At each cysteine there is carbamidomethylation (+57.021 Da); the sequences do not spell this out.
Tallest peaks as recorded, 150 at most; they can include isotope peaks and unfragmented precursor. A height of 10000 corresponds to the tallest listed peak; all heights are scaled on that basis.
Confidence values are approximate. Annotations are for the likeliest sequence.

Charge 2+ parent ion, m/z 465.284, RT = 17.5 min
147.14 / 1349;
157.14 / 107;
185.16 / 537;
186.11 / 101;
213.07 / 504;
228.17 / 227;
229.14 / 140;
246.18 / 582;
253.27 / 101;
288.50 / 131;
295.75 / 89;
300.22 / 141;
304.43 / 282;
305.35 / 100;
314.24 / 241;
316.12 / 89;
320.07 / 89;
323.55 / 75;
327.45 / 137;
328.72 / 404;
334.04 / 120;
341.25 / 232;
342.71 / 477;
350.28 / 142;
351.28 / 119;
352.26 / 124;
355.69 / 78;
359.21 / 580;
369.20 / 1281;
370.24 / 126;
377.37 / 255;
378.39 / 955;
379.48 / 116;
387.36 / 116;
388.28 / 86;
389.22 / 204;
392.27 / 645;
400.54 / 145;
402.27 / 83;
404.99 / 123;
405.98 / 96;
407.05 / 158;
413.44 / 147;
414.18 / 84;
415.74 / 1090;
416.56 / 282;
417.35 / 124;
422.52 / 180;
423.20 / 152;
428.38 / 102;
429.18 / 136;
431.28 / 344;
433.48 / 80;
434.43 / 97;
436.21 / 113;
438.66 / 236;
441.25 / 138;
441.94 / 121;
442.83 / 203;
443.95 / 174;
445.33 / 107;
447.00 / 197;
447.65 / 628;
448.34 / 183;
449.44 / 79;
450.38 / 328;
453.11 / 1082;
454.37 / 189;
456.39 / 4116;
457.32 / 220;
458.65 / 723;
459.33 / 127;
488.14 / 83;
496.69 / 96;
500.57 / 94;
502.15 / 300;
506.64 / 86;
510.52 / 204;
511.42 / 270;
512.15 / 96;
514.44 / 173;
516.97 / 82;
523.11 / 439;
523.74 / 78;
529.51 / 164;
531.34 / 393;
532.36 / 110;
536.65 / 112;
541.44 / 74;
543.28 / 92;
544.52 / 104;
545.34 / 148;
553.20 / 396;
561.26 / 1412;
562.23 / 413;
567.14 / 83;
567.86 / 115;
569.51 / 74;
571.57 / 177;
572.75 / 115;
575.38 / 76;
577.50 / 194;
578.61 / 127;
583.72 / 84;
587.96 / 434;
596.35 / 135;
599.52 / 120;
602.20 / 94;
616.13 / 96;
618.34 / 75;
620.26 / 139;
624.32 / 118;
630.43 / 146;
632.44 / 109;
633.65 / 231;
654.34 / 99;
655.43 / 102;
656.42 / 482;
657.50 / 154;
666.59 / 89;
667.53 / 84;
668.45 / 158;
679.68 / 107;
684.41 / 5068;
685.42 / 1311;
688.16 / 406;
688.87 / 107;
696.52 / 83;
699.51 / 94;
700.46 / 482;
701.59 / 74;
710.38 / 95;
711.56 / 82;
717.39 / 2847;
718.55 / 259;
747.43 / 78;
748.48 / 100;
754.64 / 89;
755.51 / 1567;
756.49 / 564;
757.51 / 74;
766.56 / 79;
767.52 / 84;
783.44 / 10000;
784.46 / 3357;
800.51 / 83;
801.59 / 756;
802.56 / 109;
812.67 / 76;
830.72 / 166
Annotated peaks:
147.14,y1 +K
246.18,y2 +V
561.26,y5 +PSM
717.39,y6 +R
415.74,y7²⁺ +L
213.07,b2 +VL
369.20,b3 +R
684.41,b6 +PSM
783.44,b7 +V
228.17,y2-H2O
700.46,y6-NH3
185.16,a2
341.25,a3
656.42,a6
755.51,a7
456.39,prec-H2O²⁺
370.24,b3 isotope
562.23,y5 isotope
685.42,b6 isotope
701.59,y6-NH3 isotope
718.55,y6 isotope
784.46,b7 isotope
Candidate sequences: {"VLRPSMVK": "99%"}
PTMs: none
Molecular formula: C41H76N12O10S
Monoisotopic mass: 928.5528 Da
Matched intensity: 61%
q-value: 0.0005
Protein match: Protein GrpE (grpE, A6QHC4)
Residues the ladder does not order: P4-M6

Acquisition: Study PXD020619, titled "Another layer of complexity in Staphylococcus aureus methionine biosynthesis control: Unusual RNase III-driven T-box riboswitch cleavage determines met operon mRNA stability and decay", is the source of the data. The sample was taken from Staphylococcus aureus subsp. aureus str. Newman. The protease here was trypsin. Spectra were acquired by CID fragmentation. MS2 resolution: low (0.5 m/z tolerance).